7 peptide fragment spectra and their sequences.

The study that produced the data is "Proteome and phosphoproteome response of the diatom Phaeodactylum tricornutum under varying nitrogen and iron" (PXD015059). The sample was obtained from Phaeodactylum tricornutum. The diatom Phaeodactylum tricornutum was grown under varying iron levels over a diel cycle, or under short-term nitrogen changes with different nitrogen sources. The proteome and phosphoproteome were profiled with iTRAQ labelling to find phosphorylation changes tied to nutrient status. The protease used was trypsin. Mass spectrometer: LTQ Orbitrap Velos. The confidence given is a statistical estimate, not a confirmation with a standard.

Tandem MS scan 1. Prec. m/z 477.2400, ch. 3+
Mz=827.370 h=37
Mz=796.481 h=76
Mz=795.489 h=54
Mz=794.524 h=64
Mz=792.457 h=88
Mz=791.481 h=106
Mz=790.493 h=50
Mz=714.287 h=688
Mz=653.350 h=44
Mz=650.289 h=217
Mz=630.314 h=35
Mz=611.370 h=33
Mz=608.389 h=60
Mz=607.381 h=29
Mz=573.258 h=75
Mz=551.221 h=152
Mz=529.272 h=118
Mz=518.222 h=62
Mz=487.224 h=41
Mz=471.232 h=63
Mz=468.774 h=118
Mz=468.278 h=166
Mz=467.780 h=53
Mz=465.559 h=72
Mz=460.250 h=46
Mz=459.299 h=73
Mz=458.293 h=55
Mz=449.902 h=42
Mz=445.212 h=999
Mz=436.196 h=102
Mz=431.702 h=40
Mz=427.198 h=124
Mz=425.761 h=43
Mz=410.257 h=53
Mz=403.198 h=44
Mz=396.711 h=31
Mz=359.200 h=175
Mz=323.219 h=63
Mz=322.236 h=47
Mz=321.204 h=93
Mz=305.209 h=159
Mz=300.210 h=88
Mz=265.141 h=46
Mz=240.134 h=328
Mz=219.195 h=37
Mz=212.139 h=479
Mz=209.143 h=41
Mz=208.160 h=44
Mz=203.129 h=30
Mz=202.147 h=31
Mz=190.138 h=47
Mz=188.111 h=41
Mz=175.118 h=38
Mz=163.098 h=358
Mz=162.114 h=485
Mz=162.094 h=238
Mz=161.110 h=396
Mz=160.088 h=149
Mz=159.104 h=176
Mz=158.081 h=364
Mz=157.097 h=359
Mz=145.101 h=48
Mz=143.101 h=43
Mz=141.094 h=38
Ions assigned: 175.118 -> y1 +R, 529.272 -> y4 +PEQ, 265.141 -> y4^2, 630.314 -> y5 +T, 468.278 -> b1 +(+304.21)-Y, 653.350 -> b3 +AN, 471.232 -> precursor-18^3, 305.209 -> cleaved tag
Best hit: (+304.21)-YANM(+15.99)TPEQR
Probability correct: 0.90
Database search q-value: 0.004

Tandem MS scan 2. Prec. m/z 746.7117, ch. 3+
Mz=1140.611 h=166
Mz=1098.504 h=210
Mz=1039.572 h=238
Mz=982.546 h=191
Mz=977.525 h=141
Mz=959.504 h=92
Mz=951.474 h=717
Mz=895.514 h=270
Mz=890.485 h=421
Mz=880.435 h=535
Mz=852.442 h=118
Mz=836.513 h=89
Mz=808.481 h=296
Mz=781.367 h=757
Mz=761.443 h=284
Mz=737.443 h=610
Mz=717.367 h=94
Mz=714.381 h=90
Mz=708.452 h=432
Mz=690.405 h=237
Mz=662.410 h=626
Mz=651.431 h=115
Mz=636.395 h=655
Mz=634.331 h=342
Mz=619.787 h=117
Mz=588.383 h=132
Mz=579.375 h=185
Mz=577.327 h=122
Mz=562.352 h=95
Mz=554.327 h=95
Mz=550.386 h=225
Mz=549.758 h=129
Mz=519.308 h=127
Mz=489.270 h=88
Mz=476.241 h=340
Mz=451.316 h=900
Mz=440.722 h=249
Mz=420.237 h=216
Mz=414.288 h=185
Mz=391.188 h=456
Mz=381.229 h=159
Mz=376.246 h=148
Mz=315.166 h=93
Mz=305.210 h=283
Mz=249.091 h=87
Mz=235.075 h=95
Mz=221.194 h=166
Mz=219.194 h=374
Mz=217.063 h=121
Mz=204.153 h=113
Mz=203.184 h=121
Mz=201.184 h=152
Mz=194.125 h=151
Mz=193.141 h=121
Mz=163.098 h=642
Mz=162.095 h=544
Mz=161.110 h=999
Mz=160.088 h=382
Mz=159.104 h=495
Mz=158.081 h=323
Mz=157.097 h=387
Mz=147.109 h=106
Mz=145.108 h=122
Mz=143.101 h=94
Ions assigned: 451.316 -> y1 +K(+304.21), 579.375 -> y2 +Q, 636.395 -> y3 +G, 737.443 -> y4 +T, 808.481 -> y5 +A, 895.514 -> y6 +S, 982.546 -> y7 +S, 1039.572 -> y8 +G, 1140.611 -> y9 +T, 420.237 -> b1 +(+304.21)-D, 519.308 -> b2 +V, 634.331 -> b3 +D, 781.367 -> b4 +M(+15.99), 880.435 -> b5 +V, 951.474 -> b6 +A, 1098.504 -> b7 +M(+15.99), 562.352 -> y2-17, 717.367 -> b4-64, 852.442 -> a5, 305.210 -> cleaved tag
Best hit: (+304.21)-DVDM(+15.99)VAM(+15.99)TGSSATGQK(+304.21)
Probability correct: 0.99
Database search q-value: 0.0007

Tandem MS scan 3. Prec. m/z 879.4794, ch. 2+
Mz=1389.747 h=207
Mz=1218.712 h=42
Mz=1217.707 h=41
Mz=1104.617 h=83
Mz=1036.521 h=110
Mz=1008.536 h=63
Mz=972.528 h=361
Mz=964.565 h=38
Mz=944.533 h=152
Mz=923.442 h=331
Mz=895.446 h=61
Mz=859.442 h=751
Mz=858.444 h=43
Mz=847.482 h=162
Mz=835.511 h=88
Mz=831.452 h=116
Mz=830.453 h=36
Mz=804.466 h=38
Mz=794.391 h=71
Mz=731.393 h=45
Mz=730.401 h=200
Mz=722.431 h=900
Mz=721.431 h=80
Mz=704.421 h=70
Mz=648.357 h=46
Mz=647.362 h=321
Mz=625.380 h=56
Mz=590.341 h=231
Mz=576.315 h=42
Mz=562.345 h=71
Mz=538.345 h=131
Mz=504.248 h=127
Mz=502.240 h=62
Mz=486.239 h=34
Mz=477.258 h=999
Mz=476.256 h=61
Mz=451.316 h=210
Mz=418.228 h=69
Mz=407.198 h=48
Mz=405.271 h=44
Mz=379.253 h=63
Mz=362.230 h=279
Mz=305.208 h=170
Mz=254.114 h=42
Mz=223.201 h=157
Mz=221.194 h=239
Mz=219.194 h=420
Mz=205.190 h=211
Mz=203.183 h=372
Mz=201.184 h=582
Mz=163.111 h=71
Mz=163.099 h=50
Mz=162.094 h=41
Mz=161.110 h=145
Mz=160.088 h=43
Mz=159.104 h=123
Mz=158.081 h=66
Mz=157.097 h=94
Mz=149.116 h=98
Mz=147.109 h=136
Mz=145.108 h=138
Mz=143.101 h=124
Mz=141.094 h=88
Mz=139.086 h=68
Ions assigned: 451.316 -> y1 +K(+304.21), 538.345 -> y2 +S, 625.380 -> y3 +S, 722.431 -> y4 +P, 835.511 -> y5 +I, 964.565 -> y6 +E, 362.230 -> b1 +(+304.21)-G, 477.258 -> b2 +D, 590.341 -> b3 +L, 647.362 -> b4 +G, 794.391 -> b5 +M(+15.99), 923.442 -> b6 +E, 1036.521 -> b7 +I, 704.421 -> y4-18, 1104.617 -> y8-64, 730.401 -> b5-64, 859.442 -> b6-64, 972.528 -> b7-64, 562.345 -> a3, 895.446 -> a6, 847.482 -> precursor-64^2, 305.208 -> cleaved tag
Best hit: (+304.21)-GDLGM(+15.99)EIPSSK(+304.21)
Probability correct: 0.99
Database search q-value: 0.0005

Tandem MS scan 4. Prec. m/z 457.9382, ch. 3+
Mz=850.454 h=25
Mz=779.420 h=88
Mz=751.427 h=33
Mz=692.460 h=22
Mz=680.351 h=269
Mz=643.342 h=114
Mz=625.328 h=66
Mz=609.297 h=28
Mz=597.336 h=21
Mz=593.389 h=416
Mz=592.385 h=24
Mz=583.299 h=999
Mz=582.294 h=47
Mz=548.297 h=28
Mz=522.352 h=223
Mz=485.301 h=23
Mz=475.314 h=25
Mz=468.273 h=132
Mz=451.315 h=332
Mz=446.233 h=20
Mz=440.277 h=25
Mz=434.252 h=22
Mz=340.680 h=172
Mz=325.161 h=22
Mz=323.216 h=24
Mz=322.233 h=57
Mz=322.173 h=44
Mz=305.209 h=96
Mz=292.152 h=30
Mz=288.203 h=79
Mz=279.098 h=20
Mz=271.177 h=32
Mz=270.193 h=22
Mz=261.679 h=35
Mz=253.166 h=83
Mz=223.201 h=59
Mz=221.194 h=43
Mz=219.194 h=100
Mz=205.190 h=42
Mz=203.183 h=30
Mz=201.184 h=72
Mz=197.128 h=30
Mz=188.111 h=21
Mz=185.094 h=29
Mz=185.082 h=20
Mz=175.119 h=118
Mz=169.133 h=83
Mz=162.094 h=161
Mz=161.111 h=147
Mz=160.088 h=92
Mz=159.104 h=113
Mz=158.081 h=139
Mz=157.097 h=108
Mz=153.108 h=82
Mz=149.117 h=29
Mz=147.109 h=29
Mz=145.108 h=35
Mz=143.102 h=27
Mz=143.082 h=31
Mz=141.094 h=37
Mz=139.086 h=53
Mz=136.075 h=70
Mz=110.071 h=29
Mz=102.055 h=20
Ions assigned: 451.315 -> y1 +K(+304.21), 522.352 -> y2 +A, 261.679 -> y2^2, 593.389 -> y3 +A, 692.460 -> y4 +V, 468.273 -> b1 +(+304.21)-Y, 583.299 -> b2 +D, 680.351 -> b3 +P, 779.420 -> b4 +V, 850.454 -> b5 +A, 253.166 -> y2-17^2, 440.277 -> a1, 751.427 -> a4, 143.082 -> int AA, 169.133 -> int PV-28, 197.128 -> int PV, 136.075 -> imm Y, 305.209 -> cleaved tag
Best hit: (+304.21)-YDPVAAK(+304.21)
Probability correct: 0.99
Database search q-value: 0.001

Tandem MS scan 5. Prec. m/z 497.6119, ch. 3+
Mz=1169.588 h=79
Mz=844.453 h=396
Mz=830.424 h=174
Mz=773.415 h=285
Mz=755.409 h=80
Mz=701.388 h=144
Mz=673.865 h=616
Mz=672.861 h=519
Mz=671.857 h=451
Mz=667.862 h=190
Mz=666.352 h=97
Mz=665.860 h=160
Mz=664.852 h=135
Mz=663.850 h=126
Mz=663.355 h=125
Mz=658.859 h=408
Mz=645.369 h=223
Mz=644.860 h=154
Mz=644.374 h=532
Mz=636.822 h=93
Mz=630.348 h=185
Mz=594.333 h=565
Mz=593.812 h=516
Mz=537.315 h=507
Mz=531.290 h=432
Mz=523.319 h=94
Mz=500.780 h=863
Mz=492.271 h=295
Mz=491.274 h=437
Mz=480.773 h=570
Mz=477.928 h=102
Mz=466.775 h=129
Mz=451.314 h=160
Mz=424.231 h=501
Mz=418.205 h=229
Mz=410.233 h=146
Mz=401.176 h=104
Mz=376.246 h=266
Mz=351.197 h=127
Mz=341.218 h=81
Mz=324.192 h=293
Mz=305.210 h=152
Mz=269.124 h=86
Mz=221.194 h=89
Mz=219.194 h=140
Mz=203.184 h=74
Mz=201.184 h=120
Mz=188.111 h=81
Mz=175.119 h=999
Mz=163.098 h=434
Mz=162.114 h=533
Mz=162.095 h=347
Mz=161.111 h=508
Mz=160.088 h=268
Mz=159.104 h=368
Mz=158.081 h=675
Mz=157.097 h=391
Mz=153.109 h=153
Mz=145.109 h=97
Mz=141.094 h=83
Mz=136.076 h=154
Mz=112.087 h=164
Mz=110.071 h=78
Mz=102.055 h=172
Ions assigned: 175.119 -> y1 +R, 418.205 -> y3 +NE, 531.290 -> y4 +L, 644.374 -> y5 +L, 773.415 -> y6 +E, 844.453 -> y7 +A, 500.780 -> y8^2 +R, 376.246 -> b1 +(+304.21)-A, 491.274 -> b2 +D, 324.192 -> b3^2 +R, 424.231 -> b5^2 +AE, 480.773 -> b6^2 +L, 537.315 -> b7^2 +L, 594.333 -> b8^2 +N, 658.859 -> b9^2 +E, 401.176 -> y3-17, 755.409 -> y6-18, 492.271 -> y8-17^2, 630.348 -> b3-17, 701.388 -> b4-17, 351.197 -> b4-17^2, 830.424 -> b5-17, 341.218 -> int LLN, 102.055 -> imm E, 112.087 -> imm R-17, 305.210 -> cleaved tag
Best hit: (+304.21)-ADRAELLNER
Probability correct: 0.99
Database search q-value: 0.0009

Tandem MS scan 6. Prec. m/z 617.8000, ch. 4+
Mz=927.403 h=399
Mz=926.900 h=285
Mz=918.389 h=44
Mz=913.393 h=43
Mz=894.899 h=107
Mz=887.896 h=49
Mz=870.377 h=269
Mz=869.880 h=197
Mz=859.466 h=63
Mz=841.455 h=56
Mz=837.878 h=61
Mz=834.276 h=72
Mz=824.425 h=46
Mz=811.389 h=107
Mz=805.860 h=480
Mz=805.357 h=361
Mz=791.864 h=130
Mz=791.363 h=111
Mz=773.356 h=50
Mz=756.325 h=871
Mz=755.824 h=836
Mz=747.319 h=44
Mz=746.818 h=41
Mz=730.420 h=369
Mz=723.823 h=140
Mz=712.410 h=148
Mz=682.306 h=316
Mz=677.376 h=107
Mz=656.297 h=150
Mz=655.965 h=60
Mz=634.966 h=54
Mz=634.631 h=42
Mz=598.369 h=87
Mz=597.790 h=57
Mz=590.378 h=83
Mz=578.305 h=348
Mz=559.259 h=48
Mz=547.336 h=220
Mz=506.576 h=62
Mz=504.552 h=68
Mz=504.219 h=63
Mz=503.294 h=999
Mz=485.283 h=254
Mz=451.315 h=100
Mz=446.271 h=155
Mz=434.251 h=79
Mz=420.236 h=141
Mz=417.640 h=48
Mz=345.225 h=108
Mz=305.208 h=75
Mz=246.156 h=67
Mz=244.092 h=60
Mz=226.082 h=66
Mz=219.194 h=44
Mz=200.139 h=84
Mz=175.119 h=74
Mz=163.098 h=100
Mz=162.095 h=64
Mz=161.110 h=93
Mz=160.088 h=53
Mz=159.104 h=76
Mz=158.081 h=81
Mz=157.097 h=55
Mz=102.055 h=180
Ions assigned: 175.119 -> y1 +R, 246.156 -> y2 +A, 345.225 -> y3 +V, 446.271 -> y4 +T, 503.294 -> y5 +G, 730.420 -> y7 +NL, 859.466 -> y8 +E, 420.236 -> b1 +(+304.21)-D, 578.305 -> b3 +TG, 677.376 -> b4 +V, 682.306 -> b10^2, 755.824 -> b11^2 +M(+15.99), 805.357 -> b12^2 +V, 869.880 -> b13^2 +E, 926.900 -> b14^2 +N, 485.283 -> y5-18, 598.369 -> y6-18, 712.410 -> y7-18, 841.455 -> y8-18, 887.896 -> y16-17^2, 746.818 -> b11-18^2, 918.389 -> b14-17^2, 157.097 -> int GV, 226.082 -> int EN-18, 244.092 -> int EN, 102.055 -> imm E, 747.319 -> b11-18^2+i, 756.325 -> b11^2+i, 805.860 -> b12^2+i, 870.377 -> b13^2+i, 927.403 -> b14^2+i
Best hit: (+304.21)-DTGVGM(+15.99)THDEM(+15.99)VENLGTVAR
Probability correct: 0.99
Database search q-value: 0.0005

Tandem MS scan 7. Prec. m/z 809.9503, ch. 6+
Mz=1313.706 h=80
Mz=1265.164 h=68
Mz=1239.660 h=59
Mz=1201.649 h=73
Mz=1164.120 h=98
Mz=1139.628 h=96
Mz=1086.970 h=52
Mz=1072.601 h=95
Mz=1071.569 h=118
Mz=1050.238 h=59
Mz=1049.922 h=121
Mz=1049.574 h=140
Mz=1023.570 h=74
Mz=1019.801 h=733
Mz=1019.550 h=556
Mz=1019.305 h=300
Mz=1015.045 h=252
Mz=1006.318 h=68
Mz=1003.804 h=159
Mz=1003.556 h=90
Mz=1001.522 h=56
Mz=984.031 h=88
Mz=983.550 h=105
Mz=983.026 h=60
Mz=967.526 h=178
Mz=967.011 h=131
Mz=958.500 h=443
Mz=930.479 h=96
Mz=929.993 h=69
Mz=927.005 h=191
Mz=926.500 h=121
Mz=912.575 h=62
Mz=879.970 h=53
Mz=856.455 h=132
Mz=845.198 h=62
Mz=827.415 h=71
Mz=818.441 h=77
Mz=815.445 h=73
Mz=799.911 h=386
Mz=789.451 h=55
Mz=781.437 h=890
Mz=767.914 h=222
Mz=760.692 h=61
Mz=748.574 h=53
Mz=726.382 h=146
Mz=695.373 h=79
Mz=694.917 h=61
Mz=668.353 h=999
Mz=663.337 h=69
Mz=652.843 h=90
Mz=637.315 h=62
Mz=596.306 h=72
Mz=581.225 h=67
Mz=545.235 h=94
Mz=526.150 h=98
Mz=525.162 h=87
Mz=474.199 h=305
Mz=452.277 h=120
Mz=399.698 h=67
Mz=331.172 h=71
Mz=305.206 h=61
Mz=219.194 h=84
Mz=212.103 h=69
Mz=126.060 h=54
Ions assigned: 596.306 -> y10^2, 652.843 -> y11^2 +L, 726.382 -> y12^2 +F, 799.911 -> y13^2 +F, 856.455 -> y14^2 +I, 929.993 -> y15^2 +F, 958.500 -> y16^2 +G, 1015.045 -> y17^2 +I, 1071.569 -> y18^2 +I, 1164.120 -> y20^2 +GQ, 1313.706 -> y23^2 +EGL, 1139.628 -> y28^3, 452.277 -> b1 +(+304.21)-F, 668.353 -> b3 +TD, 781.437 -> b4 +I, 767.914 -> y13-64^2, 926.500 -> y16-64^2, 212.103 -> int PGG, 474.199 -> int PGGFD, 545.235 -> int PGGFDA, 927.005 -> y16-64^2+i
Best hit: (+304.21)-FTDIPGGFDALSAISK(+304.21)EGLGQIIGFIFFLEM(+15.99)IM(+15.99)RPIGGR
Probability correct: 0.90
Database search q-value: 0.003